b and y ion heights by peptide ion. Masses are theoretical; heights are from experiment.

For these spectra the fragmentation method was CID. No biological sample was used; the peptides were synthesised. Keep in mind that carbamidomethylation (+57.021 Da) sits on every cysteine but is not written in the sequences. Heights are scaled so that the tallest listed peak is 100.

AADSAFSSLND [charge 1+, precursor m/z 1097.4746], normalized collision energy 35
> 964.437:100.00 (b10)
> 850.394:87.26 (b9)
> 682.304:50.54 (y6)
> 650.278:31.98 (b7)
> 563.246:28.32 (b6)
> 737.310:26.61 (b8)
> 535.236:17.68 (y5)
> 955.400:8.72 (y9)
> 753.341:8.56 (y7)
> 840.373:8.34 (y8)
> 1026.438:4.79 (y10)
> 448.204:2.66 (y4)
> 416.178:1.80 (b5)
> 361.172:0.69 (y3)
> 345.140:0.33 (b4)

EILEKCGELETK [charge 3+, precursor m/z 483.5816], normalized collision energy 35
> 547.263:100.00 (y9²⁺)
> 603.805:48.22 (y10²⁺)
> 490.287:27.76 (y4)
> 377.203:14.21 (y3)
> 243.134:14.04 (b2)
> 676.351:12.61 (y6)
> 248.160:10.64 (y2)
> 836.382:10.38 (y7)
> 418.695:9.01 (y7²⁺)
> 619.330:7.54 (y5)
> 310.169:6.66 (y5²⁺)
> 245.647:6.02 (y4²⁺)
> 189.105:3.67 (y3²⁺)
> 601.292:3.22 (b10²⁺)
> 415.707:2.82 (b7²⁺)
> 613.356:2.51 (b5)
> 536.771:1.88 (b9²⁺)
> 147.113:1.61 (y1)
> 356.218:1.39 (b3)
> 387.197:0.62 (b6²⁺)
> 773.386:0.61 (b6)
> 307.181:0.38 (b5²⁺)
> 830.408:0.33 (b7)
> 964.477:0.07 (y8)

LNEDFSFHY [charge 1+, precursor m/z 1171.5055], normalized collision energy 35
> 990.432:100.00 (b8)
> 700.309:31.27 (y5)
> 944.378:17.76 (y7)
> 815.336:15.62 (y6)
> 553.241:13.83 (y4)
> 853.373:9.23 (b7)
> 466.208:7.05 (y3)
> 1058.421:3.57 (y8)
> 706.304:1.84 (b6)
> 619.272:1.75 (b5)
> 472.204:1.63 (b4)
> 357.177:0.15 (b3)

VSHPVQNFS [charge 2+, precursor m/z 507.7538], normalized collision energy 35
> 455.233:100.00 (b8²⁺)
> 762.389:11.58 (b7)
> 648.346:9.84 (b6)
> 909.458:4.28 (b8)
> 253.118:4.06 (y2)
> 520.288:3.78 (b5)
> 691.341:3.64 (y6)
> 367.161:2.76 (y3)
> 495.220:2.74 (y4)
> 324.167:2.55 (b3)
> 381.698:1.43 (b7²⁺)
> 828.400:0.72 (y7)
> 421.219:0.34 (b4)
> 915.432:0.23 (y8)
> 458.220:0.15 (y8²⁺)
> 594.288:0.14 (y5)
> 414.704:0.09 (y7²⁺)
> 187.108:0.06 (b2)

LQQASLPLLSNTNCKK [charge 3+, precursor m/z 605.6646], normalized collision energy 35
> 787.422:100.00 (y14²⁺)
> 723.393:23.14 (y13²⁺)
> 687.874:9.88 (y12²⁺)
> 242.150:7.58 (b2)
> 587.816:4.81 (y10²⁺)
> 370.208:2.26 (b3)
> 851.404:2.05 (y7)
> 851.451:2.05 (y15²⁺)
> 851.499:2.05 (b8)
> 644.358:1.98 (y11²⁺)
> 441.246:1.51 (b4)
> 834.941:1.12 (b15²⁺)
> 549.281:0.66 (y4)
> 1174.625:0.58 (y10)
> 764.372:0.51 (y6)
> 539.290:0.47 (y9²⁺)
> 641.362:0.36 (b6)
> 1077.572:0.32 (y9)
> 426.206:0.30 (y7²⁺)
> 528.278:0.29 (b5)
> 964.488:0.28 (y8)
> 964.583:0.28 (b9)
> 482.748:0.26 (y8²⁺)
> 650.329:0.22 (y5)
> 435.238:0.17 (y3)
> 275.144:0.11 (y4²⁺)
> 275.208:0.11 (y2)
> 738.414:0.08 (b7)
> 325.668:0.08 (y5²⁺)
> 1374.741:0.05 (y12)
> 1287.709:0.04 (y11)
> 1051.615:0.01 (b10)
> 1165.658:0.01 (b11)
> 1445.778:0.01 (y13)

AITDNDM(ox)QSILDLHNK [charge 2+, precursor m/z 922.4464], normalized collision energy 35
> 830.386:100.00 (y14²⁺)
> 905.367:86.67 (b8)
> 722.348:59.03 (y12²⁺)
> 739.410:52.78 (y6)
> 626.326:46.92 (y5)
> 886.928:41.92 (y15²⁺)
> 511.299:34.96 (y4)
> 852.494:27.12 (y7)
> 1214.620:25.83 (y10)
> 992.399:23.25 (b9)
> 939.526:22.72 (y8)
> 1105.483:21.66 (b10)
> 849.394:21.58 (b15²⁺)
> 1333.594:17.03 (b12)
> 398.215:16.59 (y3)
> 630.273:15.05 (b6)
> 1583.737:13.60 (b14)
> 1067.584:13.29 (y9)
> 1218.567:13.18 (b11)
> 515.246:12.85 (b5)
> 1329.647:11.66 (y11)
> 534.296:11.47 (y9²⁺)
> 1697.780:10.54 (b15)
> 779.862:9.97 (y13²⁺)
> 1443.690:9.70 (y12)
> 792.372:9.09 (b14²⁺)
> 1446.678:8.62 (b13)
> 607.814:7.07 (y10²⁺)
> 665.327:6.25 (y11²⁺)
> 777.308:5.00 (b7)
> 1558.717:4.87 (y13)
> 1659.764:3.52 (y14)
> 261.156:2.89 (y2)
> 470.267:2.66 (y8²⁺)
> 401.203:1.63 (b4)

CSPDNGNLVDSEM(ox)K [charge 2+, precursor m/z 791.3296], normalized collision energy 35
> 667.798:100.00 (y12²⁺)
> 625.250:35.99 (y5)
> 1334.589:23.61 (y12)
> 510.223:20.13 (y4)
> 724.318:15.39 (y6)
> 1008.467:12.71 (y9)
> 1072.436:12.09 (b10)
> 1122.510:11.12 (y10)
> 711.314:10.22 (y13²⁺)
> 837.402:7.82 (y7)
> 957.409:6.83 (b9)
> 951.445:5.24 (y8)
> 574.193:4.82 (b5)
> 248.070:3.99 (b2)
> 294.148:3.32 (y2)
> 858.341:2.88 (b8)
> 460.150:2.10 (b4)
> 1237.536:1.96 (y11)
> 745.257:1.89 (b7)
> 423.191:1.72 (y3)
> 1288.511:1.71 (b12)
> 1435.546:1.52 (b13)
> 1159.468:0.83 (b11)
> 631.214:0.80 (b6)
> 619.272:0.42 (y11²⁺)
> 1421.621:0.21 (y13)
> 345.123:0.20 (b3)
> 476.226:0.10 (y8²⁺)

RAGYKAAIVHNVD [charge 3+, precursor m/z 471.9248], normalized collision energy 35
> 591.331:100.00 (b11²⁺)
> 534.309:49.97 (b10²⁺)
> 576.325:41.26 (b5)
> 583.283:30.16 (y5)
> 324.185:27.76 (b6²⁺)
> 640.865:25.67 (b12²⁺)
> 448.230:24.80 (b4)
> 465.780:24.48 (b9²⁺)
> 767.405:16.92 (y7)
> 696.367:16.49 (y6)
> 416.245:15.84 (b8²⁺)
> 359.703:15.06 (b7²⁺)
> 419.725:9.28 (y8²⁺)
> 484.215:8.08 (y4)
> 233.113:7.87 (y2)
> 348.687:7.32 (y6²⁺)
> 838.442:7.18 (y8)
> 347.156:4.87 (y3)
> 629.333:4.62 (y12²⁺)
> 288.666:4.24 (b5²⁺)
> 647.362:3.34 (b6)
> 285.167:2.24 (b3)
> 565.304:2.06 (y10²⁺)
> 718.399:1.99 (b7)
> 228.146:1.62 (b2)
> 134.045:1.45 (y1)
> 143.087:1.32 (b3²⁺)
> 292.145:0.68 (y5²⁺)
> 831.484:0.64 (b8)
> 930.552:0.60 (b9)

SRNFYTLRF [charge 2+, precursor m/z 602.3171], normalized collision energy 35
> 519.778:100.00 (b8²⁺)
> 960.494:53.76 (y7)
> 699.382:44.70 (y5)
> 882.447:37.33 (b7)
> 846.451:31.37 (y6)
> 536.319:31.20 (y4)
> 769.363:28.42 (b6)
> 668.315:26.78 (b5)
> 244.140:15.83 (b2)
> 505.252:11.79 (b4)
> 435.271:11.65 (y3)
> 558.801:9.64 (y8²⁺)
> 322.187:8.30 (y2)
> 358.183:7.56 (b3)
> 253.130:5.49 (b4²⁺)
> 385.185:2.06 (b6²⁺)
> 441.727:1.48 (b7²⁺)
> 423.729:0.82 (y6²⁺)
> 334.661:0.69 (b5²⁺)
> 1038.548:0.50 (b8)
> 480.751:0.49 (y7²⁺)
> 350.195:0.30 (y5²⁺)
> 1116.595:0.12 (y8)

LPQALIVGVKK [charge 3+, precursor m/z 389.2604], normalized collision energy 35
> 526.845:100.00 (y10²⁺)
> 431.298:17.97 (y4)
> 636.408:11.78 (b6)
> 478.319:11.27 (y9²⁺)
> 523.324:8.87 (b5)
> 530.366:8.62 (y5)
> 265.687:8.11 (y5²⁺)
> 414.289:3.02 (y8²⁺)
> 211.144:3.01 (b2)
> 216.152:2.02 (y4²⁺)
> 410.240:2.01 (b4)
> 374.276:1.54 (y3)
> 322.229:1.32 (y6²⁺)
> 643.450:1.14 (y6)
> 827.571:0.82 (y8)
> 378.771:0.72 (y7²⁺)
> 275.208:0.70 (y2)
> 147.113:0.67 (y1)
> 756.534:0.38 (y7)
> 891.566:0.37 (b9)
> 735.476:0.37 (b7)
> 339.203:0.35 (b3)
> 792.498:0.22 (b8)
> 187.642:0.10 (y3²⁺)
> 955.630:0.05 (y9)
> 138.108:0.01 (y2²⁺)

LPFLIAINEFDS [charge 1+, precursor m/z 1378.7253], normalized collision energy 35
> 1273.683:100.00 (b11)
> 655.418:43.12 (b6)
> 768.502:30.64 (b7)
> 1011.587:28.83 (b9)
> 1158.656:27.27 (b10)
> 882.545:16.14 (b8)
> 584.381:10.61 (b5)
> 471.297:6.85 (b4)
> 1265.641:4.67 (y11)
> 724.315:4.56 (y6)
> 795.352:4.12 (y7)
> 1021.520:3.55 (y9)
> 908.436:2.81 (y8)
> 611.231:2.75 (y5)
> 1168.589:1.72 (y10)
> 497.188:1.05 (y4)

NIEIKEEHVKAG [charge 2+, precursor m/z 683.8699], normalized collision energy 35
> 646.354:100.00 (b11²⁺)
> 570.306:93.80 (y10²⁺)
> 610.835:93.31 (b10²⁺)
> 1092.568:72.80 (b9)
> 993.500:70.02 (b8)
> 769.384:68.12 (y7)
> 357.177:64.79 (b3)
> 640.341:61.67 (y6)
> 511.299:50.34 (y5)
> 470.261:46.04 (b4)
> 897.479:43.55 (y8)
> 228.134:37.33 (b2)
> 856.441:32.35 (b7)
> 1010.563:31.84 (y9)
> 497.254:15.87 (b8²⁺)
> 275.171:13.59 (y3)
> 374.240:10.03 (y4)
> 727.398:9.60 (b6)